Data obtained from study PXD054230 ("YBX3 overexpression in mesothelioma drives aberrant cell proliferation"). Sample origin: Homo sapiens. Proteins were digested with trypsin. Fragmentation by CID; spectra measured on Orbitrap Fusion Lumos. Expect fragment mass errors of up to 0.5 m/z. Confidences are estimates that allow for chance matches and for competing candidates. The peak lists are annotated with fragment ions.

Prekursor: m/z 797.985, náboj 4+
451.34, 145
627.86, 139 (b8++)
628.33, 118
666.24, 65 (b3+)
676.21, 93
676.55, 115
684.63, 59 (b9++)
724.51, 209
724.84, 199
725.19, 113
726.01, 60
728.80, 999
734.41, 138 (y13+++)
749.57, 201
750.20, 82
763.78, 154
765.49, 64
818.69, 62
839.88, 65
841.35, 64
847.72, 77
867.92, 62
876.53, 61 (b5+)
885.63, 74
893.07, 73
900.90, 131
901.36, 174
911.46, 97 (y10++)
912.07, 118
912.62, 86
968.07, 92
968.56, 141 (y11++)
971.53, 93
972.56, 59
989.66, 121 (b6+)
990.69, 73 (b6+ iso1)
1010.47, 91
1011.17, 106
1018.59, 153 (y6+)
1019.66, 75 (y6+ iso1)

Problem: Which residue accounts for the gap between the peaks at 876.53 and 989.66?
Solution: The gap amounts to 113.13; the matching residue is leucine or isoleucine (L/I) at residue mass 113.08.

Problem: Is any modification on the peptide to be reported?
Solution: Affirmative: a TMTpro tag on the N-terminus, a TMTpro tag on K13 and a TMTpro tag on K15.

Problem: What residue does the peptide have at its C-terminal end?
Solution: Y, that is, tyrosine.

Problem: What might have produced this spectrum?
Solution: (tmtpro)-IFTPLLHQIELEK(tmtpro)PK(tmtpro)PIPY
Reliability: 99%

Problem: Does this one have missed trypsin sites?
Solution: Zero missed sites.

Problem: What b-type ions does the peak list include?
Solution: b3, b5, b6, b8 and b9.

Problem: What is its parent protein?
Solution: Glucose-6-phosphate 1-dehydrogenase (G6PD, P11413), residues 464 to 482.

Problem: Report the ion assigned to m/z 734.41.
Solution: You are looking at y13+++ at m/z 734.41, which corresponds to the last 13 residues (HQIELEKPKPIPY), charge 3+.